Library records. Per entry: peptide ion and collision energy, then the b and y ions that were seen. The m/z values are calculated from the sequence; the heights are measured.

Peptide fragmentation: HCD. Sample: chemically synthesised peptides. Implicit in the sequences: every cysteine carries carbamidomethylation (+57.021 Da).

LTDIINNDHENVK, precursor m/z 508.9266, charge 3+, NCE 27
147.113(76) y1
215.139(218) b2
246.181(24) y2
313.666(5) y5(2+)
330.166(169) b3
360.224(39) y3
371.180(4) y6(2+)
428.201(22) y7(2+)
443.250(32) b4
485.223(169) y8(2+)
489.267(41) y4
541.765(507) y9(2+)
598.307(288) y10(2+)
626.326(71) y5
655.820(999) y11(2+)
706.344(706) y12(2+)
741.353(51) y6
855.396(89) y7
969.438(263) y8
1082.522(121) y9
1165.548(18) b10
1195.607(7) y10

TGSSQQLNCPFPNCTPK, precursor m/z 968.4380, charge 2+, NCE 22
244.166(204) y2
345.213(59) y3
505.244(39) y4
589.258(127) b6
702.342(233) b7
716.340(673) y6
802.371(108) y13(2+)
816.385(205) b8
960.461(999) y8
976.415(210) b9
1120.491(287) y9
1220.536(235) b11
1234.534(360) y10
1347.618(151) y11
1475.677(81) y12

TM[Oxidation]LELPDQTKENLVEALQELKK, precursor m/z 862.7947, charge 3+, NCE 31
147.113(65) y1
249.090(797) b2
275.208(138) y2
362.174(331) b3
388.292(106) y3
491.217(378) b4
517.334(74) y4
604.301(133) b5
645.393(82) y5
758.477(63) y6
765.379(28) b13(2+)
821.972(37) y14(2+)
829.514(155) y7
879.435(26) b15(2+)
886.002(54) y15(2+)
958.557(315) y8
992.042(999) y17(2+)
1048.583(387) y18(2+)
1057.625(216) y9
1113.105(215) y19(2+)
1169.647(374) y20(2+)
1284.752(73) y11
1413.795(102) y12
1541.890(51) y13
1642.937(24) y14

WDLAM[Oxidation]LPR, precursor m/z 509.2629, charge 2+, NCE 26
175.119(27) y1
266.649(10) y4(2+)
272.172(213) y2
302.114(637) b2
358.710(114) y6(2+)
385.256(161) y3
415.198(142) b3
486.235(30) b4
532.291(377) y4
603.328(828) y5
633.270(25) b5
716.412(999) y6
746.354(20) b6
831.439(779) y7

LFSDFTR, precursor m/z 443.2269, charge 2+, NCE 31
175.119(86) y1
261.160(96) b2
276.167(21) y2
348.192(7) b3
386.685(6) y6(2+)
423.235(231) y3
538.262(79) y4
625.294(999) y5
772.362(349) y6

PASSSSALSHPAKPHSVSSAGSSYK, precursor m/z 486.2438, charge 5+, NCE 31
147.113(227) y1
169.097(214) b2
199.108(57) y3(2+)
242.624(113) y4(2+)
256.129(80) b3
271.134(64) y5(2+)
310.176(209) y2
343.161(42) b4
397.208(409) y3
430.193(33) b5
463.222(38) b10(2+)
484.240(344) y4
541.262(999) y5
547.278(37) y16(3+)
547.950(58) b17(3+)
576.288(89) y17(3+)
576.960(32) b18(3+)
603.791(41) y12(2+)
605.971(49) b19(3+)
611.315(27) b13(2+)
612.299(176) y6
613.983(67) y18(3+)
637.662(60) y19(3+)
666.673(53) y20(3+)
695.684(85) y21(3+)
699.331(56) y7
701.346(35) b8
724.694(35) y22(3+)
728.371(64) b15(2+)
751.884(162) y15(2+)
771.887(96) b16(2+)
786.363(82) y8
788.378(34) b9
972.463(40) y10

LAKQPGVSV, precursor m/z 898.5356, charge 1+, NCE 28
205.118(14) y2
304.187(10) y3
313.223(104) b3
361.208(14) y4
441.282(481) b4
458.261(999) y5
538.335(17) b5
586.320(116) y6
595.356(20) b6
694.425(243) b7
714.414(91) y7
781.457(71) b8
785.452(15) y8

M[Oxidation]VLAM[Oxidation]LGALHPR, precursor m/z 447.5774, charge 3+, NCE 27
175.119(169) y1
205.119(153) y3(2+)
247.111(392) b2
261.661(92) y4(2+)
272.172(725) y2
297.180(79) y5(2+)
325.690(212) y6(2+)
360.195(262) b3
382.232(282) y7(2+)
409.231(591) y3
431.232(98) b4
455.750(472) y8(2+)
491.269(735) y9(2+)
522.315(382) y4
547.811(788) y10(2+)
578.268(146) b5
593.352(406) y5
597.345(146) y11(2+)
650.373(999) y6
763.457(407) y7
910.493(88) y8

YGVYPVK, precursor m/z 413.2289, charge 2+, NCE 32
147.113(375) y1
221.092(202) b2
246.181(90) y2
320.160(101) b3
343.234(999) y3
483.224(11) b4
506.297(298) y4
605.366(38) y5
662.387(287) y6

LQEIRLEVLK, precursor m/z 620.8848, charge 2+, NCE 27
147.113(749) y1
242.150(336) b2
260.197(510) y2
359.265(229) y3
371.193(116) b3
435.792(58) y7(2+)
441.756(165) b7(2+)
488.308(29) y4
491.290(315) b8(2+)
500.314(64) y8(2+)
547.832(46) b9(2+)
564.343(277) y9(2+)
601.392(53) y5
640.378(57) b5
753.462(33) b6
757.493(53) y6
870.577(163) y7
882.504(480) b7
981.573(944) b8
999.620(428) y8
1094.657(999) b9
1127.678(39) y9

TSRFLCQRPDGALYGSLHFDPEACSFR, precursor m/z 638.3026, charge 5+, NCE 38
175.119(423) y1
189.087(41) b2
205.113(12) y3(2+)
285.129(257) y4(2+)
303.174(17) b5(2+)
320.647(20) y5(2+)
322.187(257) y2
345.188(83) b3
409.219(788) y3
433.695(39) y7(2+)
492.257(34) b4
525.269(138) b8(2+)
569.250(862) y4
573.795(19) b9(2+)
600.279(58) y15(3+)
603.962(13) b16(3+)
605.341(43) b5
631.309(999) b10(2+)
633.272(117) y10(2+)
640.287(766) y5
659.820(543) b11(2+)
687.343(138) b18(3+)
695.338(744) b12(2+)
733.330(22) y12(2+)
736.365(32) b19(3+)
751.880(440) b13(2+)
761.841(86) y13(2+)
765.371(20) b6
769.330(85) y6
774.708(499) b20(3+)
833.412(58) b14(2+)
843.372(41) y14(2+)
861.923(84) b15(2+)
866.383(530) y7
905.439(250) b16(2+)
961.981(358) b17(2+)
981.409(116) y8
1030.510(62) b18(2+)
1128.478(135) y9
1161.558(44) b20(2+)
1265.537(22) y10

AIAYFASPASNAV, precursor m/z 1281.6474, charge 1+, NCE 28
185.128(13) b2
189.123(5) y2
256.166(68) b3
303.166(15) y3
390.198(38) y4
419.229(56) b4
461.235(20) y5
558.288(999) y6
566.297(73) b5
637.334(70) b6
645.320(285) y7
716.357(40) y8
724.366(104) b7
821.419(19) b8
863.426(41) y9
892.456(42) b9
979.488(21) b10
1026.489(26) y10
1093.531(23) b11
1097.526(10) y11
1164.568(79) b12

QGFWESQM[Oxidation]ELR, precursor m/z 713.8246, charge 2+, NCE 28
175.119(205) y1
186.087(206) b2
288.203(178) y2
333.156(506) b3
417.246(77) y3
519.235(46) b4
547.750(145) y8(2+)
564.281(182) y4
621.285(85) y9(2+)
648.278(21) b5
692.340(193) y5
779.372(999) y6
908.414(805) y7
1094.494(562) y8
1241.562(156) y9
1298.583(86) y10